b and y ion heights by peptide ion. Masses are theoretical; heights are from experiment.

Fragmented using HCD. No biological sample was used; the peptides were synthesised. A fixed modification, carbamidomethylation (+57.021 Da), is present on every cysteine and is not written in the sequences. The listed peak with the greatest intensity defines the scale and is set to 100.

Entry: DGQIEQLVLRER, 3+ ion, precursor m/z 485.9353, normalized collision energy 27
173.056(9.3) b2 | 175.119(2.6) y1 | 230.635(0.3) y3++ | 287.177(1.5) y4++ | 301.114(15.7) b3 | 304.162(0.2) y2 | 336.711(3.6) y5++ | 393.253(5.0) y6++ | 414.198(1.7) b4 | 457.283(18.0) y7++
460.263(0.3) y3 | 521.804(76.2) y8++ | 543.241(0.2) b5 | 573.347(0.4) y4 | 578.346(100.0) y9++ | 641.344(0.1) b11++ | 642.375(10.2) y10++ | 670.886(2.1) y11++ | 672.415(0.2) y5

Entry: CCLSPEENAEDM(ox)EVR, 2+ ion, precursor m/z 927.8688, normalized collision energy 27
175.119(3.8) y1 | 274.187(3.3) y2 | 321.069(42.1) b2 | 403.230(1.5) y3 | 434.153(40.0) b3 | 521.185(35.6) b4 | 550.265(6.0) y4 | 665.292(5.1) y5 | 667.780(15.6) y11++ | 711.296(5.3) y12++
747.280(0.8) b6 | 794.335(5.7) y6 | 847.853(0.7) y14++ | 865.372(7.1) y7 | 876.323(1.5) b7 | 979.415(10.0) y8 | 990.366(0.6) b8 | 1061.403(2.1) b9 | 1108.458(7.2) y9 | 1237.500(4.3) y10
1334.553(100.0) y11 | 1421.585(38.2) y12 | 1534.669(12.4) y13

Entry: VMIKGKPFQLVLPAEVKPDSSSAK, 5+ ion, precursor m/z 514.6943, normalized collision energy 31
147.113(13.7) y1 | 231.116(22.5) b2 | 344.200(8.7) b3 | 346.167(4.1) y7++ | 405.879(65.2) y12+++ | 410.214(8.9) y8++ | 459.748(3.6) y9++ | 479.246(7.0) y5 | 515.299(88.1) b9++ | 524.269(16.9) y10++
559.788(36.8) y11++ | 571.841(33.0) b10++ | 606.000(11.8) y17+++ | 608.314(100.0) y12++ | 621.376(31.2) b11++ | 677.918(10.4) b12++ | 691.326(57.1) y7 | 819.421(12.9) y8 | 918.489(9.8) y9

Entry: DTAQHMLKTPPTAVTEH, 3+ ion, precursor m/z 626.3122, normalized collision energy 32
156.077(100.0) y1 | 217.082(6.9) b2 | 285.119(3.3) y2 | 377.690(8.9) y7++ | 386.167(8.4) y3 | 426.217(38.9) y8++ | 485.235(3.8) y4 | 513.755(4.2) b9++ | 553.237(7.6) b5 | 556.273(3.4) y5
562.282(3.4) b10++ | 657.320(5.9) y6 | 684.277(10.4) b6 | 731.380(2.9) y13++ | 754.373(18.9) y7 | 797.361(11.1) b7 | 851.426(15.7) y8 | 925.456(3.2) b8 | 952.473(2.7) y9 | 1026.504(4.2) b9

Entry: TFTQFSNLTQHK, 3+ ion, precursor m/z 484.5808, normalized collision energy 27
147.113(10.4) y1 | 249.123(28.5) b2 | 284.172(15.6) y2 | 313.685(3.3) y5++ | 350.171(2.7) b3 | 370.706(3.0) y6++ | 412.230(5.4) y3 | 414.222(7.7) y7++ | 487.756(26.5) y8++ | 513.278(37.9) y4
551.786(12.2) y9++ | 602.309(100.0) y10++ | 625.298(2.5) b5 | 626.362(13.1) y5 | 675.844(12.7) y11++ | 740.405(15.6) y6 | 827.437(25.1) y7 | 974.505(55.8) y8

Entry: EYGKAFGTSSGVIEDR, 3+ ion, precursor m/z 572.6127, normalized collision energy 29
175.119(13.4) y1 | 266.640(10.0) y4++ | 290.146(16.1) y2 | 293.113(1.5) b2 | 316.174(4.0) y5++ | 377.182(2.0) b7++ | 388.201(1.9) y7++ | 419.188(41.6) y3 | 471.222(1.4) b9++ | 478.230(0.8) b4
532.273(100.0) y4 | 543.249(1.3) b11++ | 549.267(1.6) b5 | 631.341(20.6) y5 | 683.852(1.8) y13++ | 688.362(43.0) y6 | 696.335(0.7) b6 | 712.362(13.5) y14++ | 753.357(2.4) b7 | 775.394(26.7) y7
793.894(2.5) y15++ | 854.404(1.7) b8 | 963.474(1.7) y9 | 1020.496(2.6) y10 | 1085.490(4.1) b11 | 1167.564(3.0) y11 | 1184.558(1.0) b12 | 1238.601(1.3) y12

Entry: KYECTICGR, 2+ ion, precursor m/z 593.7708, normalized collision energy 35
175.119(44.5) y1 | 232.140(7.9) y2 | 292.166(8.9) b2 | 392.171(16.7) y3 | 421.208(7.1) b3 | 505.255(10.2) y4 | 606.303(18.7) y5 | 766.333(57.1) y6 | 895.376(100.0) y7 | 1058.439(89.1) y8

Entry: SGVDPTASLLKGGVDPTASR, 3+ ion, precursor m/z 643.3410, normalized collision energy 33
145.061(14.1) b2 | 175.119(12.0) y1 | 244.129(27.8) b3 | 266.148(6.2) y5++ | 359.156(26.5) b4 | 434.236(4.6) y4 | 494.265(10.2) y10++ | 531.289(97.7) y5 | 550.807(5.5) y11++ | 607.349(5.4) y12++
646.315(8.2) y6 | 650.865(12.6) y13++ | 686.383(14.3) y14++ | 736.907(25.3) y15++ | 785.433(100.0) y16++ | 802.405(9.0) y8 | 842.947(45.8) y17++ | 859.427(52.3) y9 | 987.522(31.1) y10 | 1213.690(5.8) y12

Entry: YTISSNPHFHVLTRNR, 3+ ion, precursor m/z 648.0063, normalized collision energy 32
175.119(8.9) y1 | 265.118(17.7) b2 | 590.328(2.7) y9++ | 638.855(39.7) y10++ | 642.312(3.5) b11++ | 695.876(10.7) y11++ | 739.392(29.0) y12++ | 782.908(100.0) y13++ | 839.450(76.4) y14++ | 889.974(29.8) y15++

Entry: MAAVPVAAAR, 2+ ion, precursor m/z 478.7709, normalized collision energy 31
175.119(2.4) y1 | 203.085(22.9) b2 | 246.156(0.5) y2 | 274.122(51.8) b3 | 292.679(11.1) y6++ | 317.193(0.6) y3 | 342.214(0.7) y7++ | 373.190(3.0) b4 | 388.230(4.0) y4 | 470.243(0.2) b5
487.299(2.7) y5 | 584.352(100.0) y6 | 683.420(6.5) y7 | 754.457(15.4) y8 | 825.494(6.4) y9

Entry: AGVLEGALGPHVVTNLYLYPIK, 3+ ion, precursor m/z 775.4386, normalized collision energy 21
129.066(3.3) b2 | 147.113(4.8) y1 | 228.134(100.0) b3 | 341.218(42.8) b4 | 357.250(15.9) y3 | 470.261(45.4) b5 | 520.313(10.4) y4 | 527.282(6.1) b6 | 598.320(13.8) b7 | 633.397(3.8) y5
651.364(3.6) b14++ | 708.386(4.6) b15++ | 711.404(21.8) b8 | 764.928(4.9) b16++ | 768.425(5.1) b9 | 778.945(10.7) y13++ | 796.460(11.9) y6 | 807.456(57.6) y14++ | 863.998(13.7) y15++ | 899.517(17.2) y16++
928.027(98.2) y17++ | 984.533(13.6) b19++ | 992.549(87.9) y18++ | 1049.091(76.9) y19++